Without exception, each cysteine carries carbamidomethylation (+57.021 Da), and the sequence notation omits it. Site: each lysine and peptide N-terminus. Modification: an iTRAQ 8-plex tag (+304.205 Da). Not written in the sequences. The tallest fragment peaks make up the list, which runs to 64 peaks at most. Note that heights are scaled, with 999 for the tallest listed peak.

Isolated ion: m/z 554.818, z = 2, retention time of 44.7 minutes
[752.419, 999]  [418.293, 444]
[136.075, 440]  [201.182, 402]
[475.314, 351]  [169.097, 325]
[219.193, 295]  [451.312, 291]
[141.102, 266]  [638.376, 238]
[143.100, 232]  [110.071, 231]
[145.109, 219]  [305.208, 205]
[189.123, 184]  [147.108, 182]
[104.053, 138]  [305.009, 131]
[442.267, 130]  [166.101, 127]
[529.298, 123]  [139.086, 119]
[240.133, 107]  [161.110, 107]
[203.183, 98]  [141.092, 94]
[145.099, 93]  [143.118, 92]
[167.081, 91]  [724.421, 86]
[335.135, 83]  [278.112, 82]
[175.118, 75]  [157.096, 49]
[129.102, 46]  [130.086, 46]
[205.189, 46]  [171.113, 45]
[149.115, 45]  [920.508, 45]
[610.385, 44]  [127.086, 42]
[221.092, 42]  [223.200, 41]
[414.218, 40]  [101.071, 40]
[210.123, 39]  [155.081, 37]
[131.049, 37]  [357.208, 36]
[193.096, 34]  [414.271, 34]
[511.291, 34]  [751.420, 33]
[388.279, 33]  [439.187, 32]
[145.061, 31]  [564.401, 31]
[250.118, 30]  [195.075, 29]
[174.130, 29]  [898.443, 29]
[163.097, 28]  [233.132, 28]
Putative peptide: IGYNPAAV - probable, 90%
Modified residues: only the fixed ones
Explained intensity: 40%
Cleavages seen: 5 of 7
Source protein: Elongation factor 1-alpha 1 (eEF1alpha1, P08736)
Location: 181-188
Protein's organism: Drosophila melanogaster
Neutral mass: 1107.621 Da
Specificity: one end was not made by the enzyme
Residues the ladder does not order: P5-A6, A7-V8
Interpreted peaks:
136.075 → immonium Y
171.113 → y2-H2O
189.123 → y2
240.133 → int(PAA)
305.208 → cleaved tag
335.135 → int(GYN)
357.208 → y4
418.293 → b1
475.314 → b2
610.385 → a3
638.376 → b3
724.421 → a4
752.419 → b4
920.508 → b6

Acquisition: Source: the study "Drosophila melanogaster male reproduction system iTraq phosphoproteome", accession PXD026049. The analysed material came from Drosophila melanogaster. The study asks how Wolbachia (wMel) infection changes the phosphoproteome of the male reproductive system of Drosophila melanogaster, in relation to spermatogenesis. Male reproductive systems from Wolbachia-infected flies and uninfected (Wolbachia-free) flies were compared in three biological replicates each using iTRAQ labelling and phosphopeptide enrichment. Sample details: material: male reproductive system (testis, accessory gland, ejaculatory duct, ejaculatory bulb); extract: TiO2 phosphopeptide enrichment; mixed conditions: Wolbachia wMel-infected and uninfected males, 3 replicates each. Proteins were subjected to digestion with trypsin. The peptide ions were fragmented by HCD; the mass spectrometer was Q Exactive HF.